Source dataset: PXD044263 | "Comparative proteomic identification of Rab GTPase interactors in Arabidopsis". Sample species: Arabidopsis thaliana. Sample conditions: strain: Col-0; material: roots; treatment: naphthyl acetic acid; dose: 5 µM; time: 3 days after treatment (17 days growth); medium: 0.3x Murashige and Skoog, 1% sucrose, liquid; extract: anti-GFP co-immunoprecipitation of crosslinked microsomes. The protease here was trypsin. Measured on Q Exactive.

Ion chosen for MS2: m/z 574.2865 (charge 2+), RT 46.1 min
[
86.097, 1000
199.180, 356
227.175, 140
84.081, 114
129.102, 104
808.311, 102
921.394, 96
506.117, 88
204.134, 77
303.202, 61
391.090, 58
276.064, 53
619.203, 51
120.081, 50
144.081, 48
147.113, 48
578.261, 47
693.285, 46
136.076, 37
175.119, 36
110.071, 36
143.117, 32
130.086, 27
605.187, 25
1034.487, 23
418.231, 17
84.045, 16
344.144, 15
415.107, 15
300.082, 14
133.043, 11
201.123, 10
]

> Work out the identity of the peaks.
y1 +K = 147.113 | y2 +G = 204.134 | y3 +V = 303.202 | y4 +D = 418.231 | y5 +C[Carbamidomethyl] = 578.261 | y6 +D = 693.285 | y7 +D = 808.311 | y8 +I = 921.394 | y9 +L = 1034.487 | b2 +IL = 227.175 | y1-18 = 129.102 | y1-17 = 130.086 | a2 = 199.180 | DC[Carbamidomethyl] internal = 276.064 | IDD internal = 344.144 | DDC[Carbamidomethyl] internal = 391.090 | DDC[Carbamidomethyl]D internal = 506.117 | K-17 immonium = 84.081 | L/I immonium = 86.097 | C(cam) immonium = 133.043

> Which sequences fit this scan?
ILIDDC[Carbamidomethyl]DVGK (99%)